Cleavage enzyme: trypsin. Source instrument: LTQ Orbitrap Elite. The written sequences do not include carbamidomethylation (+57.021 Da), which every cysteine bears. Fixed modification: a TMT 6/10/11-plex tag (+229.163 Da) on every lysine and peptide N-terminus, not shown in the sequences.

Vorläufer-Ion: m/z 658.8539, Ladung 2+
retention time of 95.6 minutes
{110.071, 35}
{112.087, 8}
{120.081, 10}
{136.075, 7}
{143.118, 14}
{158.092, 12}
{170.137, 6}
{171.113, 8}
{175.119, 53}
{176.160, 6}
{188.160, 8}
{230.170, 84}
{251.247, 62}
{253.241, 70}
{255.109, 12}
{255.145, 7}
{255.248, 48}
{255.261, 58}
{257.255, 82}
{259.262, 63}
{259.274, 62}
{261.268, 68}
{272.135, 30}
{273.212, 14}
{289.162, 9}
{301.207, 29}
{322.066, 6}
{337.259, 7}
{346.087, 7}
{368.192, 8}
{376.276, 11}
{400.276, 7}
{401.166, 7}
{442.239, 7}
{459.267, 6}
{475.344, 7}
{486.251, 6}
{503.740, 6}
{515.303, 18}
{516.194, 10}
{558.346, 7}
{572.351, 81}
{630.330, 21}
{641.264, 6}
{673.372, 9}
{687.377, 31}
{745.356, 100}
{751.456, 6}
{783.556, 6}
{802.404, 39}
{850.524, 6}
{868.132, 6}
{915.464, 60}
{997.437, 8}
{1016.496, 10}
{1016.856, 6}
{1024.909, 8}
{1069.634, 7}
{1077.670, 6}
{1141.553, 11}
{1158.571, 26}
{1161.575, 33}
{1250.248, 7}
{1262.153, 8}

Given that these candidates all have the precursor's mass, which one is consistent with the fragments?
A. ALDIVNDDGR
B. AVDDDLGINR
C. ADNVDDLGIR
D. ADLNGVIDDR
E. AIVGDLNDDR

Answer: B

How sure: confident, 99%
Matched peaks: {"y1": 175.119, "y2": 289.162, "y4": 459.267, "y5": 572.351, "y6": 687.377, "y7": 802.404, "y9": 1016.496, "b1": 301.207, "b2": 400.276, "b3": 515.303, "b4": 630.330, "b5": 745.356, "b7": 915.464, "y1-NH3": 158.092, "y2-NH3": 272.135, "y4-NH3": 442.239, "a1": 273.212, "DDD internal": 346.087, "DDLG internal": 401.166, "imm(R-NH3)": 112.087, "intact tag": 230.170}